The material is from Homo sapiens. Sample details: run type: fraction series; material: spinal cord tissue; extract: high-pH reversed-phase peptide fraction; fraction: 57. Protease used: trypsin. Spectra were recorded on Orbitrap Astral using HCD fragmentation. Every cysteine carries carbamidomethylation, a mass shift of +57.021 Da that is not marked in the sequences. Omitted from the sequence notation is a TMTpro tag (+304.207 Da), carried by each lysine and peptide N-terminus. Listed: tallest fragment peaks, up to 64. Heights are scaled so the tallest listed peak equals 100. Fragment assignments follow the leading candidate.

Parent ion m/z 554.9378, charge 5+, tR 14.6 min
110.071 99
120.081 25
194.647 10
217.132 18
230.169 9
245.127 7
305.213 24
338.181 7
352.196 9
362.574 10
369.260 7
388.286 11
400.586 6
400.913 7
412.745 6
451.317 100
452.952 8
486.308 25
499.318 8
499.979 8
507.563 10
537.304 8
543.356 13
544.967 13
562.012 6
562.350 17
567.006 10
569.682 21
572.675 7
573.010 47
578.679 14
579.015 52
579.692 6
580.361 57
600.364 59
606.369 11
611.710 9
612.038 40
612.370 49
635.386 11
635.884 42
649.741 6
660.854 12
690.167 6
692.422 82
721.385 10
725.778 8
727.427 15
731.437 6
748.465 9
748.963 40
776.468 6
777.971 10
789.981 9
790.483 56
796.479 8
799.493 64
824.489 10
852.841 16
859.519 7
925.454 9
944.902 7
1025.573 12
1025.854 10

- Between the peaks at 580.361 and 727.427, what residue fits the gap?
  Observed 147.066, residue mass 147.068, matched to phenylalanine (F).

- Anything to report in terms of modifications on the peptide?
  No, none to report.

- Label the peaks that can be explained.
  451.317 is y1 +K; 580.361 is y2 +E; 727.427 is y3 +F; 824.489 is y4 +P; 412.745 is y4 2+; 369.260 is b1 2+ +K; 486.308 is b3 2+ +FS; 600.364 is b5 2+ +LD; 635.884 is b6 2+ +A; 692.422 is b7 2+ +L; 748.963 is b8 2+ +I; 799.493 is b9 2+ +T; 579.015 is b10 3+ +H; 612.038 is b11 3+ +V; 562.350 is y2-H2O; 790.483 is b9-H2O 2+; 217.132 is internal-PF-CO; 245.127 is internal-PF; 338.181 is internal-THV; 352.196 is internal-ITH; 110.071 is Imm-H; 120.081 is Imm-F; 305.213 is tag ion; 612.370 is b11 3+ M+1

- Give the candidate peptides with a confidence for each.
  {"KFSLDALITHVLPFEK": 0.99}

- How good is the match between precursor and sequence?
  From the calculated m/z, 554.9396, an error of -3.2 ppm follows.

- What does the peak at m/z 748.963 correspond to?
  m/z 748.963 is identified as b8 2+, representing the first 8 residues (KFSLDALI), charge 2+.

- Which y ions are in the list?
  y1, y2, y3 and y4.